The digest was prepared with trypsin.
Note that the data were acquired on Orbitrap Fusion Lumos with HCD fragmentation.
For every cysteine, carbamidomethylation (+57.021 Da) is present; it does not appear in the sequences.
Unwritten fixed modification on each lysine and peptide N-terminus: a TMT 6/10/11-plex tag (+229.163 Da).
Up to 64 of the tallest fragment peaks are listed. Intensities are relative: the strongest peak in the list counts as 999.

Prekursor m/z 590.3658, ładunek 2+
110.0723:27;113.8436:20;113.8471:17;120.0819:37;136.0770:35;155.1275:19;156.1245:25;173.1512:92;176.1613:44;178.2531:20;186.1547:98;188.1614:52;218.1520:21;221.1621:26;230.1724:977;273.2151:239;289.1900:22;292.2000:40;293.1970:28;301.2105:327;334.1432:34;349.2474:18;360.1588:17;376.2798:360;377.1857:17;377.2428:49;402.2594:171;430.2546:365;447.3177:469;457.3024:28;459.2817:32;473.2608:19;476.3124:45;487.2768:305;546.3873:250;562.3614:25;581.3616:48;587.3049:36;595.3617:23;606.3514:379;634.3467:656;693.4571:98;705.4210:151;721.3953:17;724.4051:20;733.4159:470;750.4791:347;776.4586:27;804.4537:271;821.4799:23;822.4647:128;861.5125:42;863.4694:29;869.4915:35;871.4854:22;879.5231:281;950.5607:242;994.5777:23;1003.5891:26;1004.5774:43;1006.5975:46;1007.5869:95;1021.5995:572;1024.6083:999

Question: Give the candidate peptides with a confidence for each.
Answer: AEGFVAK (0.99)

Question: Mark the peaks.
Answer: 376.28 = y1 +K | 447.32 = y2 +A | 546.39 = y3 +V | 693.46 = y4 +F | 750.48 = y5 +G | 879.52 = y6 +E | 301.21 = b1 +A | 430.25 = b2 +E | 487.28 = b3 +G | 634.35 = b4 +F | 733.42 = b5 +V | 804.45 = b6 +A | 861.51 = y6-H2O | 273.22 = a1 | 402.26 = a2 | 459.28 = a3 | 606.35 = a4 | 705.42 = a5 | 776.46 = a6 | 581.36 = parent-H2O^2 | 334.14 = int. EGF | 120.08 = immonium F | 230.17 = cleaved tag